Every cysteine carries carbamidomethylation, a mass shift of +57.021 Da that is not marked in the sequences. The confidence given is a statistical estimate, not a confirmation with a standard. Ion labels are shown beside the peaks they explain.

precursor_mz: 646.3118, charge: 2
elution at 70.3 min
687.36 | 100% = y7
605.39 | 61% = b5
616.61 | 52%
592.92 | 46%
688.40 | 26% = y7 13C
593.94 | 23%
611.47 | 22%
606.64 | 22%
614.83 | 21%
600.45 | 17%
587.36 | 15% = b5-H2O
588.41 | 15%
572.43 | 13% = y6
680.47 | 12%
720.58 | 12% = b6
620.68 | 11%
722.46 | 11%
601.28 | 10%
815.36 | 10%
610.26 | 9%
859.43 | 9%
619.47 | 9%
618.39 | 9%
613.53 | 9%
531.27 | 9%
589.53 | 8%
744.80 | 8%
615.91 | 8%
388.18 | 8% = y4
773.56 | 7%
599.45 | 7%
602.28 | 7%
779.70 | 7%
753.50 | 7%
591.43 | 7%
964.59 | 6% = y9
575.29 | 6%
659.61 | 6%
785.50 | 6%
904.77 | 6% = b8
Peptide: TLINYDPSPASN (about even)
Observed mass: 1290.609 Da

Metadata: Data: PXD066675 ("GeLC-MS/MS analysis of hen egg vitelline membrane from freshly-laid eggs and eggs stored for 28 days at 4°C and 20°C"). The sample analysed here came from Gallus gallus. Recorded for this sample: strain: Lohmann Tradition laying hens; material: egg vitelline membrane; time: 0 days (freshly laid); treatment: none (freshly laid). Protease: trypsin. Note that the instrument was LTQ Orbitrap Velos. Fragment tolerance: 0.5 m/z.